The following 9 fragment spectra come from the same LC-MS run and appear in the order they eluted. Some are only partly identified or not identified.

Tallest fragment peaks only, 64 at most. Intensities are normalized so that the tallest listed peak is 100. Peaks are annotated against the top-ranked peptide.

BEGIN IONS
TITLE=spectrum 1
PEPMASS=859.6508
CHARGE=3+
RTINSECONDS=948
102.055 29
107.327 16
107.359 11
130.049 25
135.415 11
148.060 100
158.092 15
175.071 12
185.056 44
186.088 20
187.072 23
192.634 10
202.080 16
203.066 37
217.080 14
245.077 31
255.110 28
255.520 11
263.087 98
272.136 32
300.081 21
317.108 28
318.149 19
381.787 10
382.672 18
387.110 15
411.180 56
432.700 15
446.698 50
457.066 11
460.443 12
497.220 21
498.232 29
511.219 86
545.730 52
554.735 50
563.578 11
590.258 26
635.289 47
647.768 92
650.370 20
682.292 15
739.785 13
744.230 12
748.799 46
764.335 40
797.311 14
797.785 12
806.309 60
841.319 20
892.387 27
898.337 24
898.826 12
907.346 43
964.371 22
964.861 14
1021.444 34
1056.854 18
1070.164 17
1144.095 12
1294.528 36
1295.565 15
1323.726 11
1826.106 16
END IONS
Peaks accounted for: none
ID: none found

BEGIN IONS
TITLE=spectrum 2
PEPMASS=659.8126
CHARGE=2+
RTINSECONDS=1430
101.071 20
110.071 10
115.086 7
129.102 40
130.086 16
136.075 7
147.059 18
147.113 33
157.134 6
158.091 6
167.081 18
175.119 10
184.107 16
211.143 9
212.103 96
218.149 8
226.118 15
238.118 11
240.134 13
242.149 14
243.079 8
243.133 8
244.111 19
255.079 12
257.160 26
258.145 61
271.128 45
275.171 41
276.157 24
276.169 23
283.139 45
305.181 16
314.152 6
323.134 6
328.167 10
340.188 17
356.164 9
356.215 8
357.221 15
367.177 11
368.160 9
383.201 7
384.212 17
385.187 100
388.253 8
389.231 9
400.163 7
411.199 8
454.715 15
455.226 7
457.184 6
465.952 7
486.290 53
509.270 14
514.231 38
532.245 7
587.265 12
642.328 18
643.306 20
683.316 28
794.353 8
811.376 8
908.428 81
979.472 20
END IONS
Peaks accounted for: 101.071 a(2), 129.102 y(1)-H2O, 130.086 y(1)-NH3, 147.113 y(1), 218.149 y(2), 226.118 b(3), 283.139 int APN, 305.181 y(3), 323.134 b(4)-NH3, 383.201 a(5), 400.163 int PQC[Propionamide], 411.199 b(5), 454.715 y(8) 2+, 457.184 int PQC[Propionamide]G, 509.270 y(5), 587.265 y(11)-NH3 2+, 683.316 y(6), 794.353 y(7)-NH3, 811.376 y(7), 908.428 y(8), 979.472 y(9)
ID: GAPNAPQC[Propionamide]GFSAK
Match confidence: probable

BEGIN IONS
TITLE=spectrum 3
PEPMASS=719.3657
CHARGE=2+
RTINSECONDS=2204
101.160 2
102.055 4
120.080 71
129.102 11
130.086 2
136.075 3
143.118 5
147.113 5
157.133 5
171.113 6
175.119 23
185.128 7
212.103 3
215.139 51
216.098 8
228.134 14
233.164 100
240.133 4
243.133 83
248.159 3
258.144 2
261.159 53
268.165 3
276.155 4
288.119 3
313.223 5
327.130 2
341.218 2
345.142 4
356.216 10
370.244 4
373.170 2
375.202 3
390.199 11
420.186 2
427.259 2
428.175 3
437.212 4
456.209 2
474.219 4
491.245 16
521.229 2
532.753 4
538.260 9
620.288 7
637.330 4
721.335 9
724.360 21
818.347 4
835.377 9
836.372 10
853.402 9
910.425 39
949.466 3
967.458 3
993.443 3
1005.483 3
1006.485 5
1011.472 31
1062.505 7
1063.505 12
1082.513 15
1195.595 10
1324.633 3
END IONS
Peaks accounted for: none
ID: no reliable match

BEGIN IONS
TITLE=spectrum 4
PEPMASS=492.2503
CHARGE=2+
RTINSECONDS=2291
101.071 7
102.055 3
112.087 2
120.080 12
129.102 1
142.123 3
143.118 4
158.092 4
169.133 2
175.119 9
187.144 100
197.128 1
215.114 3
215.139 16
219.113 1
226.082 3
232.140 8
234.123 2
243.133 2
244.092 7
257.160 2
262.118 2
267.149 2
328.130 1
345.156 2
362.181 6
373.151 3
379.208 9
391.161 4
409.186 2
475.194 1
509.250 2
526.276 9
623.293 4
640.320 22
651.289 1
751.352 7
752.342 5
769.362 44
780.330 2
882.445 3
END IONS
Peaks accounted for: none
ID: not identified

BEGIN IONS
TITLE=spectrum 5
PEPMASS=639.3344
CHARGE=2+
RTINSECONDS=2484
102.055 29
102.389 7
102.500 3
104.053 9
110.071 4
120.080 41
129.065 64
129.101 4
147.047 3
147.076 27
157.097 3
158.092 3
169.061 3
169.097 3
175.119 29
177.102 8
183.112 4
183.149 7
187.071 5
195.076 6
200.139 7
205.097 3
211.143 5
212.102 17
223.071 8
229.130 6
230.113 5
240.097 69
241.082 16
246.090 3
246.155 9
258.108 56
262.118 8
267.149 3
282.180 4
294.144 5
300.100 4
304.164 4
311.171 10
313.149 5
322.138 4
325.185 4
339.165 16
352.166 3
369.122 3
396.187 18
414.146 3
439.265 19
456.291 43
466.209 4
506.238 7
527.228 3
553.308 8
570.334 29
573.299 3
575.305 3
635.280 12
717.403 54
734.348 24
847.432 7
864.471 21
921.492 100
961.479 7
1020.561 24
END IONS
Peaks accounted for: none
ID: unknown

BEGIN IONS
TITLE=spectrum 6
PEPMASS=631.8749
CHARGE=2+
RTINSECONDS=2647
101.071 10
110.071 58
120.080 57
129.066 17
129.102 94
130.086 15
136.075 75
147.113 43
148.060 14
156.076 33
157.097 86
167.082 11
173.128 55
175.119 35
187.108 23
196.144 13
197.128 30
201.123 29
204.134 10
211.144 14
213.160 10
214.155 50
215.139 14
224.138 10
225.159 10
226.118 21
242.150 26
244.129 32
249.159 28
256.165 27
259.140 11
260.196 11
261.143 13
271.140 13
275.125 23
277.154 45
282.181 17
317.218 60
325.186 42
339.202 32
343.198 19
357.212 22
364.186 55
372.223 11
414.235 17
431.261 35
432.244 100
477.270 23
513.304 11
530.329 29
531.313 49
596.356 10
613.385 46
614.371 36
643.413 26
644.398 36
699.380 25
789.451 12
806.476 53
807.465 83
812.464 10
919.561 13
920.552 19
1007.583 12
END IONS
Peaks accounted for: 129.102 a(2), 130.086 y(1)-NH3, 136.075 Y immonium, 147.113 y(1), 157.097 b(2), 226.118 int GVS-H2O, 244.129 int GVS, 256.165 b(3), 260.196 y(2), 317.218 y(3), 325.186 b(4)-H2O, 343.198 b(4), 357.212 int GVSI, 364.186 int SIY, 414.235 y(4)-H2O, 432.244 y(4), 477.270 int SIYL, 531.313 y(5), 644.398 y(6), 807.465 y(7), 920.552 y(8), 1007.583 y(9)
ID: VGVSIYLVN[Deamidated]GIK
Match confidence: likely
Alternatives: VGVSIYLVNGIK isolated at M+1 [unlikely]

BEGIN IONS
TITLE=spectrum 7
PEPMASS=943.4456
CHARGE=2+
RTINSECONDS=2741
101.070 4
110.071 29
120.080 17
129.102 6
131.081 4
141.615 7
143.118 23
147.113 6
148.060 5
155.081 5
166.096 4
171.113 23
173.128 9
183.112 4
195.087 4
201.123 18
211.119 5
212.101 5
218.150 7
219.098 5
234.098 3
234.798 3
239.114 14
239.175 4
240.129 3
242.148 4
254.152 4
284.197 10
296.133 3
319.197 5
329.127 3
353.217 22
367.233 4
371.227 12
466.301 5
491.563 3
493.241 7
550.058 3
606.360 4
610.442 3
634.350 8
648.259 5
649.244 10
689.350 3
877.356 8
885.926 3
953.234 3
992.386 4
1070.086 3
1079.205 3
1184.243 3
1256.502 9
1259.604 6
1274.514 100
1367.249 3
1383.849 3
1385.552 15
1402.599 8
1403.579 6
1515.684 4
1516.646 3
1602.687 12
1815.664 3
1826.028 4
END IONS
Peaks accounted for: 101.070 Q immonium, 120.080 F immonium, 143.118 a(2), 148.060 y(1), 155.081 int PG, 171.113 b(2), 173.128 int IS-CO, 183.112 int IS-H2O, 201.123 int IS, 219.098 y(2), 242.148 int LQ, 284.197 b(3), 353.217 b(4)-H2O, 371.227 b(4), 466.301 b(5)-H2O, 648.259 int PGQDLD[Cation:Na], 877.356 y(8), 992.386 y(9), 1256.502 y(12)-H2O, 1259.604 b(12), 1274.514 y(12), 1385.552 y(13)-NH3, 1402.599 y(13), 1515.684 y(14), 1602.687 y(15)
ID: AVISLQPGQDLDFSSSAE with a sodium ion in place of a proton (+21.982 Da) (unlocalised)
Match confidence: probable

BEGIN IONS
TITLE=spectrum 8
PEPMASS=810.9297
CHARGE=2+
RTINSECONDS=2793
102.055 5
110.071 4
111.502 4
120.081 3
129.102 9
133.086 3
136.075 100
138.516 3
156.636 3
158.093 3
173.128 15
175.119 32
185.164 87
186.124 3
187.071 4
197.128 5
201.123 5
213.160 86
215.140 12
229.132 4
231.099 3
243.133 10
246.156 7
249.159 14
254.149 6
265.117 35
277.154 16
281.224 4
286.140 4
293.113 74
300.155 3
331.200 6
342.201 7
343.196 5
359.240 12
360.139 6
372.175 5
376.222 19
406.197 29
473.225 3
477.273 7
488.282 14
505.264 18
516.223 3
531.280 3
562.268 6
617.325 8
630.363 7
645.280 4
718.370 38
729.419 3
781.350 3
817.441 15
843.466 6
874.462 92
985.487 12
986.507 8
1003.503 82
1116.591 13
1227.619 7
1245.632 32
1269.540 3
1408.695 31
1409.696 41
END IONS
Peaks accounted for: 102.055 E immonium, 136.075 Y immonium, 158.093 y(1)-NH3, 175.119 y(1), 185.164 a(2), 187.071 int EG, 213.160 b(2), 215.140 int EI-CO, 229.132 y(2)-NH3, 231.099 int SE[Methyl], 243.133 int EI, 246.156 y(2), 249.159 int LY-CO, 265.117 int YE-CO, 277.154 int LY, 286.140 int EGV, 293.113 int YE, 300.155 int IEG, 359.240 y(3), 360.139 int SE[Methyl]E, 372.175 int EIE, 376.222 b(3), 406.197 int LYE, 473.225 int SE[Methyl]EL, 477.273 a(4), 488.282 y(4), 505.264 b(4), 718.370 y(6), 817.441 y(7), 874.462 y(8), 985.487 y(9)-H2O, 1003.503 y(9), 1116.591 y(10), 1227.619 y(11)-H2O, 1245.632 y(11), 1408.695 y(12), 1409.696 y(12) 13C
ID: VLYEIEGVSE[Methyl]ELAR
Match confidence: possible

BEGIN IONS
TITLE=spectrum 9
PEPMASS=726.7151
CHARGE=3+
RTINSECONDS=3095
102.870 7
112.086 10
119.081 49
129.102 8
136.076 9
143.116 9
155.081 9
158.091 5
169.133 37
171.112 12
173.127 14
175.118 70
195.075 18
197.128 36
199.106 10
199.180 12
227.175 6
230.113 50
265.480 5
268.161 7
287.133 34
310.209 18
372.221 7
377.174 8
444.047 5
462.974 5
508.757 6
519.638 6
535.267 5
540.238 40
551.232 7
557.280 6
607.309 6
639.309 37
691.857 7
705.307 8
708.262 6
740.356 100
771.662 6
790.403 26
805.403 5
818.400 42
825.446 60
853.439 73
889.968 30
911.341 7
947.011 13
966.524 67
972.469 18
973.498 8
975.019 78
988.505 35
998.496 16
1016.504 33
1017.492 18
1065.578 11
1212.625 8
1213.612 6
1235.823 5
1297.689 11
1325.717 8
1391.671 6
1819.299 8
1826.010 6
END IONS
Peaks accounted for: 112.086 R-NH3 immonium, 136.076 Y immonium, 143.116 int GL-CO, 155.081 int PG, 158.091 y(1)-NH3, 169.133 int PV-CO, 171.112 int GL, 175.118 y(1), 197.128 int PV, 199.106 int PT, 199.180 int II-CO, 227.175 int II, 230.113 b(2), 287.133 b(3), 377.174 y(3), 540.238 y(4), 639.309 y(5), 705.307 b(7), 740.356 y(6), 790.403 a(8), 818.400 b(8), 853.439 y(7), 889.968 y(16) 2+, 966.524 y(8), 975.019 y(18) 2+, 988.505 a(10), 998.496 b(10)-H2O, 1016.504 b(10), 1065.578 y(9), 1212.625 b(12), 1325.717 b(13)
ID: TQGLEPGLPTPVIITVYSDR with a sodium ion in place of a proton (+21.982 Da) (unlocalised)
Match confidence: probable

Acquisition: The peptides come from proteins digested with trypsin. Fragmentation by HCD; spectra measured on LTQ Orbitrap Velos.